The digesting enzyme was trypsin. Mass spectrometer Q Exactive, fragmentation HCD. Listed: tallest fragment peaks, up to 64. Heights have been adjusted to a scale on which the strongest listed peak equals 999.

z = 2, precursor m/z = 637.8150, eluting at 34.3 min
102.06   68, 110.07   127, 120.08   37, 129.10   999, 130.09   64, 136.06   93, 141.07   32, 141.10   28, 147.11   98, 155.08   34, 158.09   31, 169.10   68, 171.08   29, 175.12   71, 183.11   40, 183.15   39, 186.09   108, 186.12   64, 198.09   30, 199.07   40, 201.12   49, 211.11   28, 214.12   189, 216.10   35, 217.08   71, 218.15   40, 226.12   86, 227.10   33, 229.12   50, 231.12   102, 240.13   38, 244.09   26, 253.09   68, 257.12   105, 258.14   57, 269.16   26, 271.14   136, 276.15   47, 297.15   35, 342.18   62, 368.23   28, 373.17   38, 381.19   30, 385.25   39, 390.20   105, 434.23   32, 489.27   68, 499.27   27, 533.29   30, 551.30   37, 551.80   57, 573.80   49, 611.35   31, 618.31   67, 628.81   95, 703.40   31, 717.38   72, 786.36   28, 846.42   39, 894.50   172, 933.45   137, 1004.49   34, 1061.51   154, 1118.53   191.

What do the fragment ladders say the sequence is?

Precursor: m/z 637.8150; charge: 2+; neutral mass: 1273.615 Da.

Starting from water plus a proton (19.018), the y series reads from the C-terminus:
y1 147.11: +128.09 = K
y2 276.15: +129.04 = E
y3 390.20: +114.05 = N
y4 489.27: +99.07 = V
y5 618.31: +129.04 = E
y6 717.38: +99.07 = V
y7 846.42: +129.04 = E
y8 933.45: +87.03 = S
y9 1004.49: +71.04 = A
y10 1061.51: +57.02 = G
y11 1118.53: +57.02 = G
From: last y ion; to: whole peptide (MH+); difference: 156.09 = V with the terminal +57.02

The b series goes from the N-terminus, and its starting value is a proton (1.007):
b2 214.12: +213.11 = possibly G + R, or N + V (order not shown)
b3 271.14: +57.02 = G
b4 342.18: +71.04 = A
b? 786.36: +444.18 = a gap that this step does not resolve

It matches (+57.02)-VGGASEVEVNEK, which is 1273.615 Da by calculation.

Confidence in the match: 0.85
Peak annotations:
* 147.11 = y1
* 276.15 = y2
* 390.20 = y3
* 489.27 = y4
* 618.31 = y5
* 717.38 = y6
* 846.42 = y7
* 933.45 = y8
* 1004.49 = y9
* 1061.51 = y10
* 1118.53 = y11
* 214.12 = b2
* 271.14 = b3
* 342.18 = b4
* 786.36 = b8
* 130.09 = y1-NH3
* 258.14 = y2-H2O
* 373.17 = y3-NH3
* 129.10 = a1
* 186.12 = a2
* 628.81 = prec-H2O++
* 186.09 = int(GGA)
* 198.09 = int(GAS-H2O)
* 199.07 = int(SE-H2O)
* 201.12 = int(EV-CO)
* 211.11 = int(EV-H2O)
* 216.10 = int(GAS)
* 217.08 = int(SE)
* 229.12 = int(EV)
* 244.09 = int(NE)
* 102.06 = imm. E